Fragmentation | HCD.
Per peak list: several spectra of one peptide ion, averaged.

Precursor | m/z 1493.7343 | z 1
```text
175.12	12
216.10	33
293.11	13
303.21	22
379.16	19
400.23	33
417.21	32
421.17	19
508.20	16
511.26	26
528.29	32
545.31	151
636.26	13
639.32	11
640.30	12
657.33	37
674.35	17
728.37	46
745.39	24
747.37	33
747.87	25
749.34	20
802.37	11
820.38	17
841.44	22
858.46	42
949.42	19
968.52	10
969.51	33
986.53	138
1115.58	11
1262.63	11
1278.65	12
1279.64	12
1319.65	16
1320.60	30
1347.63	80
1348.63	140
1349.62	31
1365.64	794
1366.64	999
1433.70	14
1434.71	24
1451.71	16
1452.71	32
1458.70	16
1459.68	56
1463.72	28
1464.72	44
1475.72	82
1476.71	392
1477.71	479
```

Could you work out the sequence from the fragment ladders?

For the precursor at m/z 1493.7343 in charge state 1+, the neutral mass is 1492.727 Da.

The y-ion series, read from the C-terminus, with a start of 19.018 (water plus a proton):
y2 303.21: +284.19 = a mass that would fit K + R
y4 545.31: +242.10 = a mass that would fit N + Q
y5 674.35: +129.04 = E
y6 745.39: +71.04 = A
y7 858.46: +113.07 = L/I
y8 986.53: +128.07 = Q
y9 1115.58: +129.05 = E
y10 1278.65: +163.07 = Y
How far from the last y ion to MH+? 215.08 = a mass that would fit N + T, or Q + S

The b ions, taken from the N-terminus, build up from a proton (1.007):
b2 216.10: +215.09 = a mass that would fit N + T, or Q + S
b3 379.16: +163.06 = Y
b4 508.20: +129.04 = E
b5 636.26: +128.06 = Q
b6 749.34: +113.08 = L/I
b7 820.38: +71.04 = A
b8 949.42: +129.04 = E
b 1347.63: +398.21 = residues not identified by this step
Step from the final b ion to the whole peptide (MH+ - H2O): 128.09 = K

The complement of y 303.21 lies 156.10 from b 1347.63: R

From these steps alone: <gap 215.09>YEQLAE<gap 242.10>RK. Leu and Ile weigh the same, so both are written L.

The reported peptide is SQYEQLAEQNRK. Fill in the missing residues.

The gap of 215.09 is SQ, calculated 215.091.
The gap of 242.10 is QN, calculated 242.102.
Total: 1492.727 Da calculated, 1492.727 Da from the precursor.

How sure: very high, 99%
Ion assignments:
  303.21 y2
  545.31 y4
  674.35 y5
  745.39 y6
  858.46 y7
  986.53 y8
  1115.58 y9
  1278.65 y10
  216.10 b2
  379.16 b3
  508.20 b4
  636.26 b5
  749.34 b6
  820.38 b7
  949.42 b8
  1347.63 b11
  728.37 y6-17
  841.44 y7-17
  968.52 y8-18
  969.51 y8-17
  802.37 b7-18
  1319.65 a11
  1475.72 prec-18
  1476.71 prec-17
  421.17 int. QYE
  1279.64 y10 iso1
  1477.71 prec-17 iso1